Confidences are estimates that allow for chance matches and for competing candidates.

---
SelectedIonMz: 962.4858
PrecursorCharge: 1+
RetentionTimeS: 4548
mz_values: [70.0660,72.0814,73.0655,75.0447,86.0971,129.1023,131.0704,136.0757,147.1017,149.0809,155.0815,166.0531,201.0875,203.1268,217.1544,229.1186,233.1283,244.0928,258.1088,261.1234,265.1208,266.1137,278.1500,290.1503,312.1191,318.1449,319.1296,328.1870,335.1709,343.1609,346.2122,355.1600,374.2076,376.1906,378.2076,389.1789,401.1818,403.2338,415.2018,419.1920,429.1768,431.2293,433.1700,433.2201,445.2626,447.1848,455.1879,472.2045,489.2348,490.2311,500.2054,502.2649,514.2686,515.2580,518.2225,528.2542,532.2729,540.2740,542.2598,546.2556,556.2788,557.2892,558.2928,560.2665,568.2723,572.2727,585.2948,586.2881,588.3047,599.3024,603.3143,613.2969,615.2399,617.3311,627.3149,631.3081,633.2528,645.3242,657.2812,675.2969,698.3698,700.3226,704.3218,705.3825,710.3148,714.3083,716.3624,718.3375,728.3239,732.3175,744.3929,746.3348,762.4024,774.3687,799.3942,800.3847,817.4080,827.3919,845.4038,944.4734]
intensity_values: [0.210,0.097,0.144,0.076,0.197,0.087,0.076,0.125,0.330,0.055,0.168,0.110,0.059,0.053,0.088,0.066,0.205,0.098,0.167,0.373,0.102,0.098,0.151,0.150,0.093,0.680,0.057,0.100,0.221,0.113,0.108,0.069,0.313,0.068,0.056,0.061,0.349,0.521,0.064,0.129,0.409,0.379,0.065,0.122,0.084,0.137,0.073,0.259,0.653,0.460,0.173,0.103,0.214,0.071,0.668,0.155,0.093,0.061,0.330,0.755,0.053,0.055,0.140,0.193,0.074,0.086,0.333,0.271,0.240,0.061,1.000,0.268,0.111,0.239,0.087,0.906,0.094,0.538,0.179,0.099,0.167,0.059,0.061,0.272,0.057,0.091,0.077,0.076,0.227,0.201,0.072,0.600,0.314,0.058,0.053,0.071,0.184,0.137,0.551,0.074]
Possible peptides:
- AEGPYIDVV, firm
Modified residues: none
Chemical formula: C44H67N9O15
Theoretical neutral mass: 961.4757 Da
Matched intensity: 47%
Backbone bonds with an ion: 7 of 8
Protein match: Sorting nexin-14 (SNX14, Q9Y5W7)
Position in protein: 423-431
Observed mass: 961.479 Da
Fragment annotation:
70.0660: imm P
72.0814: imm V
86.0971: imm L/I
136.0757: imm Y
201.0875: b2
217.1544: y2
258.1088: b3
318.1449: int GPY
328.1870: int IDV
355.1600: b4
374.2076: int PYI
431.2293: int GPYI
445.2626: y4
447.1848: int EGPY
489.2348: int PYID
490.2311: a5
518.2225: b5
588.3047: int PYIDV
603.3143: a6
613.2969: b6-H2O
631.3081: b6
705.3825: y6
718.3375: a7
728.3239: b7-H2O
744.3929: y7-H2O
746.3348: b7
762.4024: y7
817.4080: a8
827.3919: b8-H2O
845.4038: b8
944.4734: precursor-H2O

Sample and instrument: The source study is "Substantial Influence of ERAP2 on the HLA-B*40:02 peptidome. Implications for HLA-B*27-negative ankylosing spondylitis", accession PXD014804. The sample originates from Homo sapiens. The samples were not digested with a protease. Fragmentation by HCD; spectra measured on Q Exactive.